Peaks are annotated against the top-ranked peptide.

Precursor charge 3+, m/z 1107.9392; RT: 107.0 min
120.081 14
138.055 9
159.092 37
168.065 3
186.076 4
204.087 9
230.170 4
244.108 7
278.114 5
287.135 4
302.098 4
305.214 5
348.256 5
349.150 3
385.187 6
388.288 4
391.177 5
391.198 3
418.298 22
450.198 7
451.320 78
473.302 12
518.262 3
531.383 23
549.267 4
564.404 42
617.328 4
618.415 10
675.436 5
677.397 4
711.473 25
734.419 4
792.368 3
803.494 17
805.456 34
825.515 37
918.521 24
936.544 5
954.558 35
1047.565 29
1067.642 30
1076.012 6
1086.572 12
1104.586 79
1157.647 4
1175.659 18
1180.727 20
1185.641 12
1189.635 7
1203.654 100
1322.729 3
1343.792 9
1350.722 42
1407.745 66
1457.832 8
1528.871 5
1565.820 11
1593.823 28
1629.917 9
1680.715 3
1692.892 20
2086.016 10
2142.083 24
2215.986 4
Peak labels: 451.32 is y1 +K(+304.21), 564.40 is y2 +I, 711.47 is y3 +F, 825.52 is y4 +N, 954.56 is y5 +E, 1067.64 is y6 +L, 1180.73 is y7 +L, 1343.79 is y8 +Y, 1457.83 is y9 +N, 1528.87 is y10 +A, 1629.92 is y11 +T, 418.30 is b1 +(+304.21)-I, 531.38 is b2 +L, 618.42 is b3 +S, 675.44 is b4 +G, 803.49 is b5 +Q, 918.52 is b6 +D, 1047.57 is b7 +E, 1104.59 is b8 +G, 1203.65 is b9 +V, 1350.72 is b10 +F, 1407.75 is b11 +G, 1593.82 is b12 +W, 1692.89 is b13 +V, 2142.08 is b17, 936.54 is y5-18, 1086.57 is b8-18, 1185.64 is b9-18, 1175.66 is a9, 1322.73 is a10, 1565.82 is a12, 244.11 is int(GW), 278.11 is int(NY), 287.14 is int(TAN), 302.10 is int(DEG), 349.15 is int(ANY), 391.18 is int(FGW), 391.20 is int(NYL), 450.20 is int(TANY), 120.08 is imm. F, 159.09 is imm. W, 305.21 is tag ion
Leading candidate: (+304.21)-ILSGQDEGVFGWVTANYLLENFIK(+304.21) [high]
Modifications: a TMTpro tag on the N-terminus and a TMTpro tag on K24 | Chemical formula: C143[13C]14H239N31[15N]4O43 | Calculated mass: 3320.7942 Da | Error: +0.5 ppm | Share of listed intensity explained: 87% | Cleavages seen: 23 of 23 | Stretches of unproven order: none

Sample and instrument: Organism of origin: Rattus norvegicus. Conditions of this sample: material: hippocampus; time: aged (70 weeks old at start); tmt mix: ethanol gavage and water gavage rats; fraction: 5. The peptides result from digestion with trypsin. Acquired on Q Exactive HF.